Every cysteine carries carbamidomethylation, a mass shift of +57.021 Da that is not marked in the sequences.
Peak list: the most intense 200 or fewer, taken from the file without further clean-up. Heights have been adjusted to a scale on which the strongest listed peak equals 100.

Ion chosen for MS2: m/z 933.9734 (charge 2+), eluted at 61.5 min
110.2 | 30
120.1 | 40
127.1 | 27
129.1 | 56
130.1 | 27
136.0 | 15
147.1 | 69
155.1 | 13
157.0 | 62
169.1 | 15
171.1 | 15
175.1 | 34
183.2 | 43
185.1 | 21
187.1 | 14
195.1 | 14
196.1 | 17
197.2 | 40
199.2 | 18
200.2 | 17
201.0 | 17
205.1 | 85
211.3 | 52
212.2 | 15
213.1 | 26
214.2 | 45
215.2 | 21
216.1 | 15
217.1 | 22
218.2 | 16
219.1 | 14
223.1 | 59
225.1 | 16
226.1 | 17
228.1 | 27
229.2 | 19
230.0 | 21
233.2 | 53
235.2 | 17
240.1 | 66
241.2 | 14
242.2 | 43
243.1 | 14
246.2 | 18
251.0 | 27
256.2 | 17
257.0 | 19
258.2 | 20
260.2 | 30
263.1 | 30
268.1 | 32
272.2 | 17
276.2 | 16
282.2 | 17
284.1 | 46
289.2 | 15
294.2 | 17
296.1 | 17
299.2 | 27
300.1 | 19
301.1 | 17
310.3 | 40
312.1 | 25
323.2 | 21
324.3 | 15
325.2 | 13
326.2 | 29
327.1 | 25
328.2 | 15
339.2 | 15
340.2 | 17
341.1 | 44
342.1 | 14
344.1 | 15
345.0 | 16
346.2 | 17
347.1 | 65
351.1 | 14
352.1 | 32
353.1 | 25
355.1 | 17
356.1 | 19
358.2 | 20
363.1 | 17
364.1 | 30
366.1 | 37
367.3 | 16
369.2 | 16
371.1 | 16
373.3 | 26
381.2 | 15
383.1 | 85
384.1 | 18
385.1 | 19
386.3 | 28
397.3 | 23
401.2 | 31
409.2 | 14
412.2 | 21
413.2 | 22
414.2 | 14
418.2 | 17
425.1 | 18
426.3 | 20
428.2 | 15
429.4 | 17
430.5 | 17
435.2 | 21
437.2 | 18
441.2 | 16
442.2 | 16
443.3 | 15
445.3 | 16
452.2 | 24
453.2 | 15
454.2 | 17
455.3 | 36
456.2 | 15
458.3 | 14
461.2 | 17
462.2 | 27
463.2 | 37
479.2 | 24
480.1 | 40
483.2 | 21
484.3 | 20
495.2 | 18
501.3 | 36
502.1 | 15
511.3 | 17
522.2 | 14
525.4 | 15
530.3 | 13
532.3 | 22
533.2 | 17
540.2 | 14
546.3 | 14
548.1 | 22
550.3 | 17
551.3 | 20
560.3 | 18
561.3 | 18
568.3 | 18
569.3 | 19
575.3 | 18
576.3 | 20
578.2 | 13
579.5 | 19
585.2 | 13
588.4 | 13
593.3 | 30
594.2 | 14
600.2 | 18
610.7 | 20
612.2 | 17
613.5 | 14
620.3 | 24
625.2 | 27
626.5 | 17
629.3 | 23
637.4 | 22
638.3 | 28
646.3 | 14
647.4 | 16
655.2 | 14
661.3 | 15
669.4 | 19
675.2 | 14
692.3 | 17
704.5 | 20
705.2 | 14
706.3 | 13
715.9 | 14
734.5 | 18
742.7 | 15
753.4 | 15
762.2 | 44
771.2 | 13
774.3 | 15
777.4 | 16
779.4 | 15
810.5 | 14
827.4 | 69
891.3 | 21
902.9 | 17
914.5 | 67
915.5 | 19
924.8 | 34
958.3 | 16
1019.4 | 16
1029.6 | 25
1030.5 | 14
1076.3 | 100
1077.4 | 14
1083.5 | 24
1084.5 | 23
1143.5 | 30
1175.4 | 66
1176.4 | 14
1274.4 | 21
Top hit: [Delta:H(2)C(2)]-QLDPLVVGQEHYDTAR (0.85) or anything else (0.15)
PTMs: an acetaldehyde adduct on the N-terminus | Calculated monoisotopic mass: 1865.9272 Da | Residues the ladder does not order: Y12-D13, T14-A15
Assigned peaks: y9 = 1076.3, b3 = 383.1, a2 = 240.1, y10 = 1175.4, y3 = 347.1, y1-H2O = 157.0, y6 = 762.2, b4 = 480.1, y1 = 175.1, precursor-H2O++ = 924.8, b2 = 268.1, b5 = 593.3, y2-H2O = 228.1, b2-NH3 = 251.0, y5 = 625.2, y7 = 891.3, b3 iso1 = 384.1, a3 = 355.1, b6 = 692.3, y8 = 1019.4, b7-NH3 = 774.3, imm(Y) = 136.0, y9 iso1 = 1077.4, y10 iso1 = 1176.4, b5 iso1 = 594.2, b1 = 155.1

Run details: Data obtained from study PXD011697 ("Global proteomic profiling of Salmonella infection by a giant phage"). The biological source of the sample is Salmonella phage SPN3US. The sample: material: cells; medium: M9CA medium with glucose. The proteins were cleaved with trypsin. The instrument used was Orbitrap Fusion Lumos. Fragment tolerance: 0.5 m/z.